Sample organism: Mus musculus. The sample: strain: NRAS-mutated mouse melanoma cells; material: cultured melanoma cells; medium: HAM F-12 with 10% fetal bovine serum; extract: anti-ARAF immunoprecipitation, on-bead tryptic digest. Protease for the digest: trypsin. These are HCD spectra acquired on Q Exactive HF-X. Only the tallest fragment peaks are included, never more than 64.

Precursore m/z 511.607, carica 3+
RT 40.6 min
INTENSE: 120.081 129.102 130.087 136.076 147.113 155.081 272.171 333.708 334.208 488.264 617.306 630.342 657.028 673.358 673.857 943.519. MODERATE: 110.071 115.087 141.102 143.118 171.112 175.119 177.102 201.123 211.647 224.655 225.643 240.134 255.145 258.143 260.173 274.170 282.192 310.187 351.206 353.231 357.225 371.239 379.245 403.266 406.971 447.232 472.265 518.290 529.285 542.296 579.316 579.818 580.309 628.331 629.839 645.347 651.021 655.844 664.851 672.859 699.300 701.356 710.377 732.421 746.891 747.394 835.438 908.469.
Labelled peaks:
  129.102 y1-H2O
  120.081 Imm-F
  147.113 y1
  943.519 y8
  130.087 y1-NH3
  472.265 y8^2
  732.421 y6
  258.143 y2-NH3
  171.112 b2
  403.266 y3
  701.356 y13-H2O^2
  529.285 y9^2
  518.290 y4
  143.118 a2
Candidate: LGTGFNPNTLDKQK (99%)
Calculated mass: 1531.7995 Da; Share of listed intensity explained: 26%; Backbone bonds with an ion: 7 of 13; Species: Mus musculus; Precursor neutral mass: 1531.799 Da; Residues the ladder does not order: L1-G2, T3-F5, P7-N8, T9-L10, K12-Q13